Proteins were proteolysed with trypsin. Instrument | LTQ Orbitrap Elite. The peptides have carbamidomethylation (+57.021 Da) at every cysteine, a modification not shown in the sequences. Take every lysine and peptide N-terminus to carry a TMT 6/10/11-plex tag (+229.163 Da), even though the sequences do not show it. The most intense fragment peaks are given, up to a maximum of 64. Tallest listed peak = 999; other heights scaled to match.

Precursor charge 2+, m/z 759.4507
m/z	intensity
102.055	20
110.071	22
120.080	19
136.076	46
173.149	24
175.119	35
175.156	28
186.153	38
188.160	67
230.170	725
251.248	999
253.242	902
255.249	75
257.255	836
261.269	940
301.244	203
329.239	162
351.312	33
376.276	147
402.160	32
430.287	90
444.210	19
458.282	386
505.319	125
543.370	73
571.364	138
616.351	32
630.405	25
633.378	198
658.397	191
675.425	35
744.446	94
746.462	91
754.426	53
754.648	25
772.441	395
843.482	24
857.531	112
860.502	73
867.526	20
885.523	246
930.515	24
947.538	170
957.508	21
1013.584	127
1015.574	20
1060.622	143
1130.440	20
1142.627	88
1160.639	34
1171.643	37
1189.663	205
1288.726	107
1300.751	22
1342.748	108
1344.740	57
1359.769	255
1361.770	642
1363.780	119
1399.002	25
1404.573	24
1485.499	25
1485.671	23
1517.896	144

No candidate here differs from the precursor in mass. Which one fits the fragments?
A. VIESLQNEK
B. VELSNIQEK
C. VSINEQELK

The answer is B. Match counts for b and y ions: 10 for A, 16 for B and 6 for C.

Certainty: 99%
Fragment matches:
102.055  E immonium
230.170  cleaved tag
301.244  a1
329.239  b1
376.276  y1
430.287  a2
444.210  internal ELSN
458.282  b2
505.319  y2
543.370  a3
571.364  b3
616.351  y3-NH3
630.405  a4
633.378  y3
658.397  b4
744.446  a5
746.462  y4
754.426  b5-H2O
772.441  b5
843.482  y5-NH3
857.531  a6
860.502  y5
885.523  b6
930.515  y6-NH3
947.538  y6
1013.584  b7
1060.622  y7
1142.627  b8
1171.643  y8-H2O
1189.663  y8
1517.896  parent